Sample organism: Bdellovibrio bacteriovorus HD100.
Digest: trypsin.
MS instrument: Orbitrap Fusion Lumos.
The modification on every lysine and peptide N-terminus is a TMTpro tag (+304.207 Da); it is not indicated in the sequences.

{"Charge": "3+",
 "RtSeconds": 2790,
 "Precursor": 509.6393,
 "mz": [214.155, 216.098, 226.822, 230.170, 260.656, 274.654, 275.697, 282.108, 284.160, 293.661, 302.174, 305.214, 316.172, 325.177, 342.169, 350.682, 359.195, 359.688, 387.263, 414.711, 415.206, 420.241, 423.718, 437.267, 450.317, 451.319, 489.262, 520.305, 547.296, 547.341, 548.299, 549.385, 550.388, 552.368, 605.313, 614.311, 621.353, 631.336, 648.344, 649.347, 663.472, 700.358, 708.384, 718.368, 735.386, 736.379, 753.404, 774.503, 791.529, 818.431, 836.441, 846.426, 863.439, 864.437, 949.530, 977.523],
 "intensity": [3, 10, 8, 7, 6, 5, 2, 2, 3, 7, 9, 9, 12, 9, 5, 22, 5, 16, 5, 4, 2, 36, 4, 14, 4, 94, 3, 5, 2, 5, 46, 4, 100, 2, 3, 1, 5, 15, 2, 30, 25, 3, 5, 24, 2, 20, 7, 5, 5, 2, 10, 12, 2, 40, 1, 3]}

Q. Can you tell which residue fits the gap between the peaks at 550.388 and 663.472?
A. The two peaks differ by 113.084; this matches leucine or isoleucine (L/I), residue mass 113.084.

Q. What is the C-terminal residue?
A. K = lysine.

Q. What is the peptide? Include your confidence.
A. DQTSQIVK
Certainty: high
Alternatives: none

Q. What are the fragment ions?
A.
int(SQ)	216.10
y2++	275.70
whole tag	305.21
b1	420.24
y1	451.32
a2	520.31
b2	548.30
y2	550.39
a3	621.35
b3-H2O	631.34
b3	649.35
y3	663.47
a4	708.38
b4-H2O	718.37
b4	736.38
y4-NH3	774.50
y4	791.53
a5	836.44
b5-H2O	846.43
b5	864.44
a6	949.53
b6	977.52